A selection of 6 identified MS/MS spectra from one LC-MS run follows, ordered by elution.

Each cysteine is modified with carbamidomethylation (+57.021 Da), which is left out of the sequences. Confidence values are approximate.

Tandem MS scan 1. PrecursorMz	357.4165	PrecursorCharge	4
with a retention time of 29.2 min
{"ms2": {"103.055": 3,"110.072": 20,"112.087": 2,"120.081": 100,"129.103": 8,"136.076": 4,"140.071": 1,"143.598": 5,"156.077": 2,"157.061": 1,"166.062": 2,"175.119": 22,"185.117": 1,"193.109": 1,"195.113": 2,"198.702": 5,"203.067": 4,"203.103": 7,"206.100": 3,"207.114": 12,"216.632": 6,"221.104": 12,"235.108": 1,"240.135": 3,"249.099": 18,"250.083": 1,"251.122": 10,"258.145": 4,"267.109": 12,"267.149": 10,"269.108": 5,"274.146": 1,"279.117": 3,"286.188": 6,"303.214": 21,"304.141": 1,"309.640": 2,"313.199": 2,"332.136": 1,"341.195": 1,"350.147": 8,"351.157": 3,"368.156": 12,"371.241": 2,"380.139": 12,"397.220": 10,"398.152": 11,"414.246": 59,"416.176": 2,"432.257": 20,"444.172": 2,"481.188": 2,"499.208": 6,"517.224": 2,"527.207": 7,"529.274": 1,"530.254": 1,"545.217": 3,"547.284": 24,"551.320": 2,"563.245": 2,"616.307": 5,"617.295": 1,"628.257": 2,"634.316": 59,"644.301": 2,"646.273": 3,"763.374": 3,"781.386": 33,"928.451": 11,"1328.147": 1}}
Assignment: TEHMFFSDEKR
Reliability: 0.99
Other contenders: none close
Formula: C62H91N17O20S | Order not fixed by the main ion series: T1-H3
Assignments:
H immonium 110.072
R-NH3 immonium 112.087
F immonium 120.081
y2-NH3++ 143.598
y1+ 175.119
SD internal 203.067
a2+ 203.103
FS-CO internal 207.114
y3++ 216.632
FS internal 235.108
EK-H2O internal 240.135
EH-H2O internal 249.099
MF-CO internal 251.122
EK internal 258.145
EH internal 267.109
HM internal 269.108
y4++ 274.146
MF internal 279.117
y2-NH3+ 286.188
y2+ 303.214
b3-H2O+ 350.147
b3+ 368.156
EHM-H2O internal 380.139
EHM internal 398.152
y3-H2O+ 414.246
HMF internal 416.176
y3+ 432.257
b4-H2O+ 481.188
y4-H2O+ 529.274
y8++ 530.254
EHMF internal 545.217
y4+ 547.284
HMFF internal 563.245
y5-H2O+ 616.307
y5-NH3+ 617.295
b5-H2O+ 628.257
y5+ 634.316
b5+ 646.273
y6-H2O+ 763.374
y6+ 781.386
y7+ 928.451

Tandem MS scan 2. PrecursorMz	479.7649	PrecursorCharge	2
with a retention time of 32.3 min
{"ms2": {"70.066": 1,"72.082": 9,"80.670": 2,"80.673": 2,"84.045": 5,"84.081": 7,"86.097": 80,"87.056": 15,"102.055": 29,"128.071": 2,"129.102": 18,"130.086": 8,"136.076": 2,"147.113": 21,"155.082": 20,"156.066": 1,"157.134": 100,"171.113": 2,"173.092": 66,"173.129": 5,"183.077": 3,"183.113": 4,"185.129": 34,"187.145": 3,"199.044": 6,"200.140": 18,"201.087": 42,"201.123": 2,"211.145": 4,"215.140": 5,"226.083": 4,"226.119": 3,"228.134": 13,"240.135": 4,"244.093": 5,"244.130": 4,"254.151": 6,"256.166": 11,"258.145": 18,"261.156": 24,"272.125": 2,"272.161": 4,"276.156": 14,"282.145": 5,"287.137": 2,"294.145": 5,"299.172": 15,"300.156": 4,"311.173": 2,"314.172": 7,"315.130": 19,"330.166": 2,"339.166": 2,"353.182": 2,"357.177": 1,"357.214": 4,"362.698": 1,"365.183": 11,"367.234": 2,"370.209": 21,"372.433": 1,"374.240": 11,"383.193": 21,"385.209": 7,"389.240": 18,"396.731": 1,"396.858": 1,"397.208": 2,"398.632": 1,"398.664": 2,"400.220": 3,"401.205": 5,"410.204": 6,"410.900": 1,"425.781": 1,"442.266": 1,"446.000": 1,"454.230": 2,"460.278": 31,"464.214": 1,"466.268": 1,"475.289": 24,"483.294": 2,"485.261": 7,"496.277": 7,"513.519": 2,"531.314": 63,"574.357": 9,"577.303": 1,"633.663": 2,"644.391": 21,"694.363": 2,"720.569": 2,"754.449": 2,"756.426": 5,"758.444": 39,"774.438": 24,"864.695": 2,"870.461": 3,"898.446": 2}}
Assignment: AENIAALEK
Reliability: 0.99
Other contenders: none close
Formula: C41H71N11O15 | Order not fixed by the main ion series: A1-E2
Assignments:
E-H2O immonium 84.045
K-NH3 immonium 84.081
L/I immonium 86.097
N immonium 87.056
E immonium 102.055
y1-H2O+ 129.102
y1-NH3+ 130.086
y1+ 147.113
a2+ 173.092
b2-H2O+ 183.077
NI-CO internal 200.140
b2+ 201.087
EN-H2O internal 226.083
NI internal 228.134
EN internal 244.093
IAA internal 256.166
y2-H2O+ 258.145
y2+ 276.156
a3+ 287.137
NIA internal 299.172
b3+ 315.130
ENI-H2O internal 339.166
ENI internal 357.177
NIAA internal 370.209
y3+ 389.240
b4-H2O+ 410.204
y4-H2O+ 442.266
y4+ 460.278
y5+ 531.314
y7+ 758.444
y8-NH3+ 870.461
Looks chimeric with: AIEAVTINK, 2+, precursor 479.78. Ions: b2+ 185.129, y2+ 261.156, b3+ 314.172, y3+ 374.240, b4+ 385.209, y4+ 475.289, y5+ 574.357, y7+ 774.438

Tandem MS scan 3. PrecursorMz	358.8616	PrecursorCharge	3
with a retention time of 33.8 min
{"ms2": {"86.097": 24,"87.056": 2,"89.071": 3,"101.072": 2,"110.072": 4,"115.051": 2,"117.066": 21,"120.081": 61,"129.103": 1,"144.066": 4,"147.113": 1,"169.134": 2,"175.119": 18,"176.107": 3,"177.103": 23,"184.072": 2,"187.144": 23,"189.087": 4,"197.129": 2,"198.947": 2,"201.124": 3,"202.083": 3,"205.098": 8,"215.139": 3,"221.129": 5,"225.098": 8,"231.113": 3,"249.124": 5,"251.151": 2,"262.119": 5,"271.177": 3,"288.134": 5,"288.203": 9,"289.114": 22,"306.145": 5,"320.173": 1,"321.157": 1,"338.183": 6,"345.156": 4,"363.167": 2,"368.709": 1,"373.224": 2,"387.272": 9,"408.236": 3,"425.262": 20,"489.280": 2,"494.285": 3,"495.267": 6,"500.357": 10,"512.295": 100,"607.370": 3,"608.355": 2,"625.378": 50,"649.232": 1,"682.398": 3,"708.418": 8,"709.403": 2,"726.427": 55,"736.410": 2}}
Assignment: SGGFTISHLR
Reliability: 0.99
Other contenders: none close
Formula: C47H75N15O14 | Order not fixed by the main ion series: S1-G3
Assignments:
L/I immonium 86.097
GG-CO internal 87.056
H immonium 110.072
GG internal 115.051
a2+ 117.066
F immonium 120.081
y1+ 175.119
GF-CO internal 177.103
b3-H2O+ 184.072
TI-CO internal 187.144
TI-H2O internal 197.129
IS internal 201.124
b3+ 202.083
GF internal 205.098
TI internal 215.139
FT-CO internal 221.129
SH internal 225.098
FT-H2O internal 231.113
FT internal 249.124
HL internal 251.151
GGF internal 262.119
y2-NH3+ 271.177
GFT-H2O internal 288.134
y2+ 288.203
GFT internal 306.145
ISH-H2O internal 320.173
ISH internal 338.183
GGFT internal 363.167
y3-NH3+ 408.236
y3+ 425.262
y4-H2O+ 494.285
y4-NH3+ 495.267
y4+ 512.295
y5-H2O+ 607.370
y5-NH3+ 608.355
y5+ 625.378
y6-H2O+ 708.418
y6-NH3+ 709.403
y6+ 726.427

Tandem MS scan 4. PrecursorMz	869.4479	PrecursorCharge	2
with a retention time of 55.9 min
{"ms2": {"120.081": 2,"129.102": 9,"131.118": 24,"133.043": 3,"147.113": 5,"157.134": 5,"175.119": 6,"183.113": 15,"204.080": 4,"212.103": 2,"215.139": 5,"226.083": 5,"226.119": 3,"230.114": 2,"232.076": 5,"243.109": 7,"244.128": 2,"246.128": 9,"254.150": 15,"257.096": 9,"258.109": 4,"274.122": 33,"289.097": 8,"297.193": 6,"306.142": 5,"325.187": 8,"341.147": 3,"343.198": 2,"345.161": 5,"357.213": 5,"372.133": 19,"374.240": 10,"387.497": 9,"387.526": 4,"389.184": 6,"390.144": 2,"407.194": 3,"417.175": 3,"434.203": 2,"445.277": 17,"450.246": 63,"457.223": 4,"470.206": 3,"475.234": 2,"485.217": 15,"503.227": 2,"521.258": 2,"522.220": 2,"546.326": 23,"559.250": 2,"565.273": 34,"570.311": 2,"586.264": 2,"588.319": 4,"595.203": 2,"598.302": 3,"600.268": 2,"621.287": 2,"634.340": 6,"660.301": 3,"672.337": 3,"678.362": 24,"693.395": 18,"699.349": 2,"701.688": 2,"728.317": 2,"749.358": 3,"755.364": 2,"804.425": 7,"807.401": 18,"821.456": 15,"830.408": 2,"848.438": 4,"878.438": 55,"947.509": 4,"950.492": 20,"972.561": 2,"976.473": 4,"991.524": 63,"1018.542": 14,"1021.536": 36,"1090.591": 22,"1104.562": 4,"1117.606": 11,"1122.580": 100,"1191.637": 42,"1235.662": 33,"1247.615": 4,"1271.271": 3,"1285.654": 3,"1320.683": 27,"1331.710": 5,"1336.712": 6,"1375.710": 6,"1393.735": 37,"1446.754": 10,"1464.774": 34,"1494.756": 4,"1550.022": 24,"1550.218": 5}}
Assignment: LCAGTITAEQFTANLK
Reliability: 0.99
Other contenders: none close
Formula: C75H124N20O25S | Order not fixed by the main ion series: L1-C2, N14-L15
Assignments:
F immonium 120.081
y1-H2O+ 129.102
C(cam) immonium 133.043
y1+ 147.113
AGT-H2O internal 212.103
AGT internal 230.114
a2+ 246.128
b2+ 274.122
CAG internal 289.097
AGTI internal 343.198
b3+ 345.161
y3-NH3+ 357.213
y3+ 374.240
CAGT internal 390.144
FTAN internal 434.203
y4+ 445.277
a5+ 475.234
b5-H2O+ 485.217
b5+ 503.227
y5+ 546.326
b6-H2O+ 598.302
y6+ 693.395
b7-H2O+ 699.349
y7-NH3+ 804.425
y7+ 821.456
y8+ 950.492
y9+ 1021.536
y10-H2O+ 1104.562
y10+ 1122.580
y11+ 1235.662
y12+ 1336.712
y13-H2O+ 1375.710
y13+ 1393.735
y14-H2O+ 1446.754
y14+ 1464.774
Looks chimeric with: DKYDVVAVVDLSTDAK, 2+, precursor 869.45. Ions: b2+ 244.128, b3+ 407.194, y5+ 521.258, b4+ 522.220, b5+ 621.287, y6+ 634.340, y8+ 848.438, y9+ 947.509, y10+ 1018.542, y11+ 1117.606, y13+ 1331.710

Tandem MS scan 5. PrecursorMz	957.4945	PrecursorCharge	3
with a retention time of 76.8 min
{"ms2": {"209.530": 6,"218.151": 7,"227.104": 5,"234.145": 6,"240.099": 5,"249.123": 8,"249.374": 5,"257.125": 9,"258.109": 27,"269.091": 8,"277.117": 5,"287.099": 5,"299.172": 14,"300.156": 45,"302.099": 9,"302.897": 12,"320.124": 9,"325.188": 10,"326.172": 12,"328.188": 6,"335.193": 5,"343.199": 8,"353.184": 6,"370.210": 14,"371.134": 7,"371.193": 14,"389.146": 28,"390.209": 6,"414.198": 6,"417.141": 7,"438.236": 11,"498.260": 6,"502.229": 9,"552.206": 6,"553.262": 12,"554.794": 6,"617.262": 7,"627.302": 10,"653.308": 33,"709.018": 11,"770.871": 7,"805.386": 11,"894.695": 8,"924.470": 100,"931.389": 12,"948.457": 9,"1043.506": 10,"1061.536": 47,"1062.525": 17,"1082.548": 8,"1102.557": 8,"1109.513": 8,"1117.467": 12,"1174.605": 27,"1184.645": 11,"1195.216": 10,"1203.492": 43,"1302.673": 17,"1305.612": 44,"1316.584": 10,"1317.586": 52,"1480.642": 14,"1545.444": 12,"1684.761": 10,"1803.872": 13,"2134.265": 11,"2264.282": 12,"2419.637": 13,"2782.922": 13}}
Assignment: IADALNAALVDMEQIQIHPTVEYTSK
Reliability: 0.90
Other contenders: none close
Formula: C126H204N32O42S | Order not fixed by the main ion series: I1-D3, L5-D11, M12-I15, P19-V21, S25-K26
Assignments:
y2+ 234.145
NAA internal 257.125
ADA internal 258.109
ALN internal 299.172
b3+ 300.156
LVD internal 328.188
y3+ 335.193
a4+ 343.199
b4-H2O+ 353.184
QIQ internal 370.210
b4+ 371.193
DALN internal 414.198
y4+ 498.260
y5+ 627.302
y8+ 924.470
y9-H2O+ 1043.506
y9+ 1061.536
y10+ 1174.605
y11+ 1302.673
y15+ 1803.872

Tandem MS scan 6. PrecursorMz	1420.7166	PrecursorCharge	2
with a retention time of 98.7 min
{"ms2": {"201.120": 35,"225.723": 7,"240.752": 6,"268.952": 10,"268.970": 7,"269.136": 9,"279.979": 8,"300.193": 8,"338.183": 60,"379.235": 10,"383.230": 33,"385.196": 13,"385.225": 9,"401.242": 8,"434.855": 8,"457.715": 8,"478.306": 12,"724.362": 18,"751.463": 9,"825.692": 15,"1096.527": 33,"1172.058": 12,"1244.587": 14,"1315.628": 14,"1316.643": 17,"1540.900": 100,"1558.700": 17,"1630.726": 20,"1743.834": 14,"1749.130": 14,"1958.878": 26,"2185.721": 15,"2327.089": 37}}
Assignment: TVVTLPASISEIAEDAFGTVDSIADYR
Reliability: 0.90
Other contenders: none close
Formula: C125H198N30O45 | Order not fixed by the main ion series: T1-V2, P6-I9, S10-A13, E14-F17, G18-D21, S22-D25, Y26-R27
Assignments:
b2+ 201.120
b3+ 300.193
y2+ 338.183
b4-H2O+ 383.230
b4+ 401.242
y6+ 724.362
y10+ 1096.527
y14+ 1558.700
y18+ 1958.878
y22+ 2327.089

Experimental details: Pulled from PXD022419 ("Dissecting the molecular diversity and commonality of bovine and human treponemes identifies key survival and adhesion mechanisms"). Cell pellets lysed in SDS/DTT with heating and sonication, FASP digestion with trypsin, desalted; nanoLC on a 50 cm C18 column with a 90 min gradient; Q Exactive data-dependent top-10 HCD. Experimental condition: organism: Treponema phagedenis; material: cell pellet. enzyme=trypsin. Spectra from Q Exactive.